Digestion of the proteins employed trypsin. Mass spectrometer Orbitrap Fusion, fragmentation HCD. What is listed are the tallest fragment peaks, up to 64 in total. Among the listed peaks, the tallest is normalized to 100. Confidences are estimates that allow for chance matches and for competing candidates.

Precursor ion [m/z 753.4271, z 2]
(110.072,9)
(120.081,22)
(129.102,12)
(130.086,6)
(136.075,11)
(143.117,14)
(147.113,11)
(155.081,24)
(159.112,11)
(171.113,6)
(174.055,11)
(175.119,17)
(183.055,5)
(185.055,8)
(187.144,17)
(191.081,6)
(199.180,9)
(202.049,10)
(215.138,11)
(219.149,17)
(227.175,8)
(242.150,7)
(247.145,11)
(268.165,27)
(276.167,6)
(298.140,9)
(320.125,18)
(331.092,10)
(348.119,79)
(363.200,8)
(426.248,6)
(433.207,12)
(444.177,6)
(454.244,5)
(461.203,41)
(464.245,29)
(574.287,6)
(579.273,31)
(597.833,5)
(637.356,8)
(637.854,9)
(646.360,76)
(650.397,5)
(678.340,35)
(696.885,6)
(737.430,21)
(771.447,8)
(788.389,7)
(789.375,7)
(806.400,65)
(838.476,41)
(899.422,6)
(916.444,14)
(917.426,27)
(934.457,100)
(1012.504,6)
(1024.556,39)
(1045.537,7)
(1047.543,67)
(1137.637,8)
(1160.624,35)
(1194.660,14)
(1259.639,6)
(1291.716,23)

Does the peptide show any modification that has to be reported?
No, nothing to report.

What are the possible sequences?
LTPGLWTSAYLRK
ID confidence: confident, 99%

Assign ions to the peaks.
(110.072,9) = ?
(120.081,22) = ?
(129.102,12) = y1-H2O
(130.086,6) = y1-NH3
(136.075,11) = imm. Y
(143.117,14) = ?
(147.113,11) = y1
(155.081,24) = ?
(159.112,11) = ?
(171.113,6) = ?
(174.055,11) = ?
(175.119,17) = ?
(183.055,5) = ?
(185.055,8) = ?
(187.144,17) = a2
(191.081,6) = ?
(199.180,9) = ?
(202.049,10) = ?
(215.138,11) = b2
(219.149,17) = ?
(227.175,8) = ?
(242.150,7) = ?
(247.145,11) = ?
(268.165,27) = int(PGL)
(276.167,6) = ?
(298.140,9) = ?
(320.125,18) = ?
(331.092,10) = ?
(348.119,79) = ?
(363.200,8) = ?
(426.248,6) = ?
(433.207,12) = ?
(444.177,6) = ?
(454.244,5) = int(PGLW)
(461.203,41) = ?
(464.245,29) = ?
(574.287,6) = ?
(579.273,31) = ?
(597.833,5) = y10++
(637.356,8) = y11-H2O++
(637.854,9) = y11-H2O++ isotope
(646.360,76) = y11++
(650.397,5) = y5
(678.340,35) = ?
(696.885,6) = y12++
(737.430,21) = y6
(771.447,8) = ?
(788.389,7) = ?
(789.375,7) = ?
(806.400,65) = ?
(838.476,41) = y7
(899.422,6) = ?
(916.444,14) = ?
(917.426,27) = ?
(934.457,100) = ?
(1012.504,6) = ?
(1024.556,39) = y8
(1045.537,7) = ?
(1047.543,67) = ?
(1137.637,8) = y9
(1160.624,35) = ?
(1194.660,14) = y10
(1259.639,6) = ?
(1291.716,23) = y11